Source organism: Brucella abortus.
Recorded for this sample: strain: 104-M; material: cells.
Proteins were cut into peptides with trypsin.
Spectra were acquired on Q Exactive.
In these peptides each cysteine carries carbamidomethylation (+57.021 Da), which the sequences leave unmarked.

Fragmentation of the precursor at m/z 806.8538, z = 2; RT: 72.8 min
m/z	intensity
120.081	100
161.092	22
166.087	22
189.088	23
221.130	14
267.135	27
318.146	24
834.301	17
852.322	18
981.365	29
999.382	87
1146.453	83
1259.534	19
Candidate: EGYDHSYFFISTF (prob. 0.99)
Modified residues: none
Theoretical neutral mass: 1611.6882 Da
Backbone bonds with an ion: 6 of 12
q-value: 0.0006
Cleavage: one end was not made by the enzyme
Residues the ladder does not order: E1-Y7
Peaks accounted for:
y1: 166.087
y2: 267.135
b7: 852.322
b8: 999.382
b9: 1146.453
b10: 1259.534
b7-H2O: 834.301
b8-H2O: 981.365
ST-CO internal: 161.092
ST internal: 189.088
Imm-F: 120.081